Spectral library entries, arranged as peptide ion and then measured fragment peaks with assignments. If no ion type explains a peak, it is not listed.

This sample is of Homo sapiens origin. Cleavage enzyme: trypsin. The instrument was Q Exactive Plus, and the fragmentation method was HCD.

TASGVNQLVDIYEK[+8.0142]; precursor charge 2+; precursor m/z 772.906
(1129.6010, 100) y9
(173.0924, 83) b2
(447.2323, 72) y3
(675.3450, 69) y5
(887.5009, 63) y7
(560.3176, 47) y4
(155.1275, 40) y1
(299.1357, 40) b4-H2O
(284.1695, 35) y2
(243.1093, 33) internal NQ
(1372.7277, 31) y12
(317.1450, 30) b4
(388.2188, 29) a5
(1015.5656, 26) y8
(1285.6757, 25) y11
(266.1589, 25) y2-H2O
(398.2031, 22) b5-H2O
(998.5406, 19) y8-NH3
(356.1943, 18) internal NQL
(244.1309, 17) internal SGV
(1112.5923, 17) y9-NH3
(416.2145, 13) b5
(358.1758, 13) internal SGVN
(658.3217, 11) b7
(201.1238, 11) internal DI-CO
(1228.6843, 11) y10
(198.0880, 10) internal ASG-H2O
(641.2944, 10) b7-NH3
(392.1855, 9) internal DIY
(260.1234, 9) b3
(214.1205, 9) internal VN
(216.0989, 9) internal ASG
(455.2638, 8) internal VNQL
(242.1166, 8) b3-H2O
(229.1201, 7) internal DI
(293.1164, 7) internal YE
(764.8971, 7) p-NH3++ isotope
(429.2219, 7) y3-H2O
(764.4005, 7) p-NH3++
(157.0982, 7) internal GV
(242.1496, 6) internal QL
Reliability: confident, 99%

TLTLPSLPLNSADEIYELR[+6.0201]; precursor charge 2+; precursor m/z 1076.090
(1425.7362, 100) y12
(1722.9116, 78) y15
(298.1765, 65) b3-H2O
(316.1874, 37) b3
(187.1442, 32) a2
(215.1392, 31) b2
(411.2617, 18) b4-H2O
(828.4612, 17) y6
(713.3751, 13) y12++
(185.0928, 13) internal PS
(1101.5682, 12) y9
(167.0816, 11) internal PS-H2O
(1215.5892, 10) y10
(861.9598, 10) y15++
(294.2237, 9) y2
(1625.8414, 9) y14
(1014.5253, 8) y8
(595.3491, 8) b6-H2O
(183.1492, 7) internal LP-CO
(1328.6757, 7) y11
(1705.8942, 6) y15-NH3
(181.1393, 5) y1
(586.3281, 5) y4
(1408.7244, 5) y12-NH3
(1538.8248, 5) y13
(699.4223, 4) y5
(201.1247, 4) internal SL
(943.4810, 4) y7
(197.1288, 4) b2-H2O
(708.4326, 4) b7-H2O
(211.1445, 4) internal LP
(325.1885, 4) internal PLN
(769.9161, 4) y13++
(613.3543, 4) b6
(429.2661, 3) b4
(399.2227, 3) internal TLPS
(157.0969, 3) internal PS-CO
Reliability: confident, 99%

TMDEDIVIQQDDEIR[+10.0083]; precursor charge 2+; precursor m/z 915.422
(1026.5096, 100) y8
(1125.5795, 90) y9
(913.4276, 63) y7
(205.1005, 44) a2
(592.1912, 28) b5
(785.3683, 26) y6
(1353.6910, 26) y11
(360.1042, 25) internal DED
(1238.6722, 25) y10
(348.1237, 19) b3
(185.1269, 19) y1
(542.2789, 17) y4
(657.3148, 15) y5
(233.0959, 14) b2
(896.4069, 13) y7-NH3
(705.2783, 13) b6
(895.4063, 12) y7-H2O
(906.4360, 11) p-H2O++
(574.1810, 11) b5-H2O
(804.3501, 10) b7
(677.2847, 9) a6
(427.2537, 9) y3
Reliability: fairly confident, 90%

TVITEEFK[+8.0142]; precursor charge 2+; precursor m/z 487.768
(173.1287, 100) a2
(774.4133, 40) y6
(201.1235, 25) b2
(661.3292, 19) y5
(302.1958, 17) y2
(187.1444, 12) internal IT-CO
(155.1279, 11) y1
(137.1168, 8) y1-H2O
(360.1400, 7) internal TEE
(215.1395, 7) internal IT
(560.2812, 6) y4
(431.2403, 5) y3
(473.2267, 5) internal ITEE
(413.2273, 5) y3-H2O
(120.0808, 4) imm F
(326.1711, 4) internal ITE-H2O
(102.0552, 4) imm E
(259.0934, 3) internal EE
(197.1291, 3) internal IT-H2O
(756.4055, 3) y6-H2O
(542.2706, 2) y4-H2O
(507.2084, 2) internal TEEF
(873.4782, 2) y7
(183.1128, 2) b2-H2O
(284.1864, 2) y2-H2O
(344.1814, 1) internal ITE
Reliability: confident, 99%

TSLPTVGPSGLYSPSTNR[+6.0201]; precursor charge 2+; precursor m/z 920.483
(1241.6230, 100) y12
(1184.5996, 44) y11
(769.9025, 32) y15++
(1538.8029, 21) y15
(1340.6926, 15) y13
(830.4158, 15) y7
(181.0974, 14) internal PT-H2O
(280.1675, 13) internal SLP-H2O
(580.3158, 13) y5
(667.3486, 13) y6
(199.1072, 10) internal PT
(284.1614, 8) b3-H2O
(581.3279, 8) b6-H2O
(1441.7488, 8) y14
(1000.5165, 8) y9
(355.1981, 8) internal PTVG
(621.3200, 7) y12++
(298.1778, 7) internal SLP
(592.8090, 6) y11++
(171.1138, 6) internal GL
(189.0877, 6) b2
(826.4427, 6) y16++
(761.3912, 5) y15-NH3++
(1087.5609, 5) y10
(670.8564, 4) y13++
(181.1395, 4) y1
(482.2624, 4) b5-H2O
(381.2104, 4) b4-H2O
(399.2223, 3) b4
(1426.6965, 3) b15-H2O
(1224.5986, 3) y12-NH3
(760.9059, 3) y15-H2O++
(1223.6084, 3) y12-H2O
(171.0750, 3) b2-H2O
(185.0918, 3) internal PS
(211.1446, 3) internal LP
(943.4904, 3) y8
(299.1372, 3) internal GPSG
(155.0823, 2) internal GP
(312.1935, 2) internal LPT
(294.1812, 2) internal LPT-H2O
Reliability: confident, 99%

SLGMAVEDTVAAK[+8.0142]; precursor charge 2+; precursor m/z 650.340
(173.1288, 100) a2
(258.1451, 50) b3
(911.4929, 43) y9
(1099.5560, 38) y11
(201.1233, 31) b2
(840.4573, 29) y8
(741.3881, 28) y7
(297.2018, 13) y3
(260.1066, 9) internal GMA
(497.3165, 9) y5
(155.1277, 8) y1
(189.0693, 8) internal GM
(161.0746, 7) internal GM-CO
(612.3445, 7) y6
(316.1509, 6) internal DTV
(171.1134, 6) internal LG
(137.1170, 6) y1-H2O
(226.1646, 5) y2
(143.1183, 5) internal LG-CO
(641.3318, 5) p-H2O++
(396.2710, 5) y4
(1042.5413, 5) y10
(442.2120, 4) b5-H2O
(229.1174, 3) internal VE
(359.1761, 3) internal GMAV
(240.1353, 2) b3-H2O
(371.1765, 2) b4-H2O
Reliability: confident, 99%